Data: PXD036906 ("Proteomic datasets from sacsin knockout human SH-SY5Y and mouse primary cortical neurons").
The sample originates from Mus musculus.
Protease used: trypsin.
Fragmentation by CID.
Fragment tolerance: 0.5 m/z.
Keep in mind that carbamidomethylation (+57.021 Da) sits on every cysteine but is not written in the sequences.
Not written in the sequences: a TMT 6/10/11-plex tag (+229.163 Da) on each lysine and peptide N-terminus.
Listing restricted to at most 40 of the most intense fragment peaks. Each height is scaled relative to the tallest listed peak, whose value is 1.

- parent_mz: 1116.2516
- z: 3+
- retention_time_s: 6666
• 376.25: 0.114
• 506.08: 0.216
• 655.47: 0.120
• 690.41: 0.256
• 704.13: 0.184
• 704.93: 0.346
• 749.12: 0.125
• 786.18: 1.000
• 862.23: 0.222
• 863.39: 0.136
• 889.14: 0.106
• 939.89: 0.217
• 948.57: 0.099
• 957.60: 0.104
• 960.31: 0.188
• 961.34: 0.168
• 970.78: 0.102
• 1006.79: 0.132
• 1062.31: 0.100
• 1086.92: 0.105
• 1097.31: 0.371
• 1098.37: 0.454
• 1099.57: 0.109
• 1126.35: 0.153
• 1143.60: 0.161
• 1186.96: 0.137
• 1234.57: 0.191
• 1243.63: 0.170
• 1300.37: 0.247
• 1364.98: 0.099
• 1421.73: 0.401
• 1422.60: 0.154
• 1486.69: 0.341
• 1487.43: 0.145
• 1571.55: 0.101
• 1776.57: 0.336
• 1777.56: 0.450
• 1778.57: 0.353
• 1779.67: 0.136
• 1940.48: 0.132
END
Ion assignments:
376.25,y1
506.08,b2
704.13,b10²⁺
749.12,y4
786.18,b11²⁺
862.23,y5
863.39,y5 M+1
889.14,y14²⁺
960.31,b6
970.78,y15²⁺
1006.79,b16²⁺
1062.31,y7
1086.92,b17²⁺
1097.31,b7
1186.96,b19²⁺
1234.57,b20-NH3²⁺ or b20-H2O²⁺
1243.63,b20²⁺
1421.73,y23²⁺
1486.69,b24²⁺
1776.57,y14
1777.56,y14 M+1
What it could be:
* FEPPLFHPNVYPSGTVCLSILEEDK, probability 99%
Formula: C149[13C]8H238N32[15N]2O44S; Monoisotopic mass: 3345.7361 Da; Backbone bonds with an ion: 12 of 24; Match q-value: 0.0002; Organism: Mus musculus; Measured neutral mass: 3345.733 Da; Residues the ladder does not order: F1-E2, P3-F6, P8-V10, P12-V16, E22-D24